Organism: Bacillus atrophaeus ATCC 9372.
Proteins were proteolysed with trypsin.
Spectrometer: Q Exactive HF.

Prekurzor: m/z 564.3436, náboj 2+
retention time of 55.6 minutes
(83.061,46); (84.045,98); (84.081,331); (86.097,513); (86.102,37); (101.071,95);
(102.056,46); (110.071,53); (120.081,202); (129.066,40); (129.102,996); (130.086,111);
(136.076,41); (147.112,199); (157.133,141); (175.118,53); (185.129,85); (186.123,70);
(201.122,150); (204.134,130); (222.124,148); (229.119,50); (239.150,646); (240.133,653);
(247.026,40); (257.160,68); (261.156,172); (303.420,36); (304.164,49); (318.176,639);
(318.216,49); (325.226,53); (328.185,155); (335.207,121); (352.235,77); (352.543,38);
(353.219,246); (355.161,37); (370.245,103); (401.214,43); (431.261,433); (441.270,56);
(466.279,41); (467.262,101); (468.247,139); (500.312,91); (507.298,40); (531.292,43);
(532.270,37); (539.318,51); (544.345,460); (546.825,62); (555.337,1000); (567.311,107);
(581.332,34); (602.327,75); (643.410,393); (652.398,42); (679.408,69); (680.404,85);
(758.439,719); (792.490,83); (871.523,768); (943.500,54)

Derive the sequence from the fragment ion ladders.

Precursor at m/z 564.3436 and 2+, hence neutral mass 1126.673 Da.

y series, C-terminal residue first, counted from water plus a proton (19.018):
y1 147.112: +128.094 = K
y2 204.134: +57.022 = G
y3 261.156: +57.022 = G
y4 318.176: +57.020 = G
y5 431.261: +113.085 = L/I
y6 544.345: +113.084 = L/I
y7 643.410: +99.065 = V
y8 758.439: +115.029 = D
y9 871.523: +113.084 = L/I
Intact peptide (MH+) less the final y ion: 256.16 = possibly K + Q (order not shown)

Start at 1.007 (a proton) and follow the b series from the N-terminus:
b2 257.160: +256.153 = possibly K + Q (order not shown)
b3 370.245: +113.085 = L/I

So far the sequence reads [gap 256.153]LDVLLGGGK, with masses in place of the unread parts. L is written for L/I.

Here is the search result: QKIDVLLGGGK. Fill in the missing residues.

QK weighs 256.154, for the gap of 256.153.
Total: 1126.671 Da calculated, 1126.673 Da from the precursor.

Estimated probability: 0.99
Fragment annotation: 84.045 = imm Q-NH3, 84.081 = imm K-NH3, 86.097 = imm L/I, 101.071 = a1+, 129.102 = y1-H2O+, 130.086 = y1-NH3+, 147.112 = y1+, 186.123 = y2-H2O+, 201.122 = int(ID-CO), 204.134 = y2+, 229.119 = int(ID), 239.150 = b2-H2O+, 240.133 = b2-NH3+, 257.160 = b2+, 261.156 = y3+, 318.176 = y4+, 328.185 = int(IDV), 352.235 = b3-H2O+, 353.219 = b3-NH3+, 370.245 = b3+, 431.261 = y5+, 441.270 = int(IDVL), 467.262 = b4-H2O+, 468.247 = b4-NH3+, 500.312 = y10++, 544.345 = y6+, 555.337 = precursor-H2O++, 567.311 = b5-NH3+, 643.410 = y7+, 679.408 = b6-H2O+, 680.404 = b6-NH3+, 758.439 = y8+, 792.490 = b7-H2O+, 871.523 = y9+